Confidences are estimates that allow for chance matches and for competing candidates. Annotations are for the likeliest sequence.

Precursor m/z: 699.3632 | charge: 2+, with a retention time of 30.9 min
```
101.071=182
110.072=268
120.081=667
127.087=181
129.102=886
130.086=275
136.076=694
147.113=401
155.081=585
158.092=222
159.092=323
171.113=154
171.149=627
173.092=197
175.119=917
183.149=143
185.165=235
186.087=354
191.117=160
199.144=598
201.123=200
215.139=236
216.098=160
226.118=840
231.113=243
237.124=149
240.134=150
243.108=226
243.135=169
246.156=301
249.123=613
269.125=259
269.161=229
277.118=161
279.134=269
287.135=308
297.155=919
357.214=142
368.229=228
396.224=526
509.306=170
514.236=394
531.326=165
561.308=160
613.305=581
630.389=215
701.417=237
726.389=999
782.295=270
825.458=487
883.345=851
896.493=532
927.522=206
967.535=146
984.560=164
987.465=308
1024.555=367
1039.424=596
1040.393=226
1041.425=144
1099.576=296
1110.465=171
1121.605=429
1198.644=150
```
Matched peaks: 175.119 (y1 +R), 514.236 (y4 +SHD), 613.305 (y5 +V), 726.389 (y6 +I), 825.458 (y7 +V), 896.493 (y8 +A), 967.535 (y9 +A), 1024.555 (y10 +G), 1121.605 (y11 +P), 561.308 (y11++), 277.118 (b2 +EF), 158.092 (y1-NH3), 249.123 (a2), 226.118 (int. PGA), 297.155 (int. PGAA), 396.224 (int. PGAAV), 509.306 (int. PGAAVI), 110.072 (H immonium), 120.081 (F immonium)
Proposed peptide: EFPGAAVIVSHDR (0.99)
Modified residues: none; Theoretical neutral mass: 1396.7099 Da; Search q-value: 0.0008; Source protein: ABC transporter domain-containing protein (PCOR1329_LOCUS19083, A0ABN9RCJ6); Position in protein: 447-459; Order not shown by the fragments: E1-F2, S10-D12

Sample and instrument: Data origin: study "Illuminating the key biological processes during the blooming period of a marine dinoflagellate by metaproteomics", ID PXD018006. Sample source (organism): Prorocentrum donghaiense. Experimental condition: material: cells (field phytoplankton); setting: coastal sea, dinoflagellate bloom area; extract: tryptic peptides, high-pH reversed-phase fraction. The peptides result from digestion with trypsin. Data were collected with HCD fragmentation on Q Exactive HF.